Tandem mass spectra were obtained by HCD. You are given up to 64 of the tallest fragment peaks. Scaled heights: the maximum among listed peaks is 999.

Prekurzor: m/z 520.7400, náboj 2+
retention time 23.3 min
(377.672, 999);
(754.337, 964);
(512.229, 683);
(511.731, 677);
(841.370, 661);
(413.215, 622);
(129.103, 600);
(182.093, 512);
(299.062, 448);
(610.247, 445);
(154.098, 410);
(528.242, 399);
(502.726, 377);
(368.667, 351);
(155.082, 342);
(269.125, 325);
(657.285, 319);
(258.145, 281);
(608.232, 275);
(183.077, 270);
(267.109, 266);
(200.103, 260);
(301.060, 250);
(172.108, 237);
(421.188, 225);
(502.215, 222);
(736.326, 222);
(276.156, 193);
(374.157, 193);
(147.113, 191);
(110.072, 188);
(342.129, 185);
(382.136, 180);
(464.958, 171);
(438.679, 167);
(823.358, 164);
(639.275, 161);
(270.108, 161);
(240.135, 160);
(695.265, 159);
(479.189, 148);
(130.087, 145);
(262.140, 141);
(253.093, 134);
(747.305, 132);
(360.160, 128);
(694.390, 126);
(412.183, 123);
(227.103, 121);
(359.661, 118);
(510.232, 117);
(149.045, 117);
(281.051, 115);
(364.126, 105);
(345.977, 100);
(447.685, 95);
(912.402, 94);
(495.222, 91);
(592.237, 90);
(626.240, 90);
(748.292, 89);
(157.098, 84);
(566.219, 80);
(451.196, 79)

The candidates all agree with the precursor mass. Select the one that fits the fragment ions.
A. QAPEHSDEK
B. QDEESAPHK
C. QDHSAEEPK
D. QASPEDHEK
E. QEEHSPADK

Final answer: D, QASPEDHEK.

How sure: 0.90
Ions assigned: 110.07 [immonium H], 129.10 [y(1)-H2O], 130.09 [y(1)-NH3], 147.11 [y(1)], 172.11 [a(2)], 182.09 [b(2)-H2O], 183.08 [b(2)-NH3], 200.10 [b(2)], 227.10 [int PE], 253.09 [int DH], 258.15 [y(2)-H2O], 267.11 [int HE], 269.13 [b(3)-H2O], 270.11 [b(3)-NH3], 276.16 [y(2)], 342.13 [int PED], 364.13 [int EDH-H2O], 368.67 [y(6)-H2O++], 374.16 [b(7)-H2O++], 377.67 [y(6)++], 382.14 [int EDH], 412.18 [y(7)-H2O++], 413.22 [y(3)], 421.19 [y(7)++], 438.68 [b(8)-H2O++], 447.69 [b(8)++], 479.19 [int PEDH], 495.22 [b(5)-H2O], 510.23 [y(4)-H2O], 511.73 [parent-H2O++], 512.23 [parent-NH3++], 528.24 [y(4)], 608.23 [int PEDHE], 610.25 [b(6)-H2O], 639.28 [y(5)-H2O], 657.29 [y(5)], 736.33 [y(6)-H2O], 747.31 [b(7)-H2O], 748.29 [b(7)-NH3], 754.34 [y(6)], 823.36 [y(7)-H2O], 841.37 [y(7)], 912.40 [y(8)]